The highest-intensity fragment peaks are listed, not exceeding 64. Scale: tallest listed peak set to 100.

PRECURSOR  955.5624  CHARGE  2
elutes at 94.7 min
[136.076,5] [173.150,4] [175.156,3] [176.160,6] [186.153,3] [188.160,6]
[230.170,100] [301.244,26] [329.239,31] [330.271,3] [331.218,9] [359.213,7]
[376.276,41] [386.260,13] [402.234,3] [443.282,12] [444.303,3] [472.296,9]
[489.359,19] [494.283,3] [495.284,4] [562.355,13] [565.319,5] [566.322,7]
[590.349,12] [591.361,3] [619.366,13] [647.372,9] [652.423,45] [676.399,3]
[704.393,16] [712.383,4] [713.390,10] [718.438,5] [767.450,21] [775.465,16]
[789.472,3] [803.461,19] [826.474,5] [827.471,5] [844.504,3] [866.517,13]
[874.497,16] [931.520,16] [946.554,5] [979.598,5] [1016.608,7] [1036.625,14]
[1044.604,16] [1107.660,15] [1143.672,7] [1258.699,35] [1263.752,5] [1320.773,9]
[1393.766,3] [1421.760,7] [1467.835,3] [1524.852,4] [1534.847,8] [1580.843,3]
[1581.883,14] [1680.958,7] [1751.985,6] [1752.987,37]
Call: [TMT6plex]-VGGFGGVAGLVDYLK[TMT6plex]
Assignment confidence: confident, 99%
Error: +1.2 ppm
Backbone bonds with an ion: 14 of 14
Species: Synechococcus elongatus
Stretches of unproven order: none
Assigned peaks:
- intact tag, 230.170
- y3+, 652.423
- y1+, 376.276
- b12+, 1258.699
- b1+, 329.239
- a1+, 301.244
- y4+, 767.450
- y2+, 489.359
- b7+, 803.461
- b9+, 931.520
- b6+, 704.393
- b8+, 874.497
- a7+, 775.465
- b10+, 1044.604
- y8+, 1107.660
- y14+, 1581.883
- y7+, 1036.625
- y5+, 866.517
- b2+, 386.260
- a4+, 562.355
- b4+, 590.349
- b3+, 443.282
- b5+, 647.372
- y11+, 1320.773
- b14+, 1534.847
- a10+, 1016.608
- b13+, 1421.760
- b11+, 1143.672
- y10+, 1263.752
- imm Y, 136.076
- prec-H2O++, 946.554
- y6+, 979.598
- y13+, 1524.852
- b4+ iso1, 591.361
- a6+, 676.399
- y12+, 1467.835
- a13+, 1393.766

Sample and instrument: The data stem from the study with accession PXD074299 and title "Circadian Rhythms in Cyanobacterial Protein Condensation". Species sampled: Synechococcus elongatus PCC 7942 = FACHB-805. Conditions of this sample: strain: PCC 7942; time: dusk; extract: insoluble pellet fraction. The proteins had been digested by trypsin. Mass spectrometer: Orbitrap Fusion Lumos. Fragmentation method: HCD.